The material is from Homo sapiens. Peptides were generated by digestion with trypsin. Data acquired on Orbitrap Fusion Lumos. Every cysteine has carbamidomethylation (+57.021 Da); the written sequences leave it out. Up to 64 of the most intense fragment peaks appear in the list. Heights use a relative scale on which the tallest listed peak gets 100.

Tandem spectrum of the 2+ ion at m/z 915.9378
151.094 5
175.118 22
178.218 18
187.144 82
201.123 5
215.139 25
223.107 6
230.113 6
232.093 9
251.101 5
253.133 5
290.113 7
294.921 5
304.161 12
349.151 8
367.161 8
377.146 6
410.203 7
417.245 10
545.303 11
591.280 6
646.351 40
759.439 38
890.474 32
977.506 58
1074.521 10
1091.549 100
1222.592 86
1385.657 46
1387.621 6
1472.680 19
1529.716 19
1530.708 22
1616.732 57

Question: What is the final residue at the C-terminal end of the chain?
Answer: Arginine, i.e. R.

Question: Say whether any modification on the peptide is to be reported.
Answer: Nope.

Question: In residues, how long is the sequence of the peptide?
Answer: A total of 16 residues.

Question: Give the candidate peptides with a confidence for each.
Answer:
* TLSGSYMNSMLTQIER | 0.99

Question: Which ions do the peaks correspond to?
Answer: 175.12 (y1), 304.16 (y2), 417.25 (y3), 545.30 (y4), 646.35 (y5), 759.44 (y6), 890.47 (y7), 977.51 (y8), 1091.55 (y9), 1222.59 (y10), 1385.66 (y11), 1472.68 (y12), 1529.72 (y13), 1616.73 (y14), 215.14 (b2), 1074.52 (y9-NH3), 591.28 (b6-H2O), 187.14 (a2), 201.12 (internal LS), 223.11 (internal SY-CO), 230.11 (internal TQ), 232.09 (internal SGS), 251.10 (internal SY), 1530.71 (y13 M+1)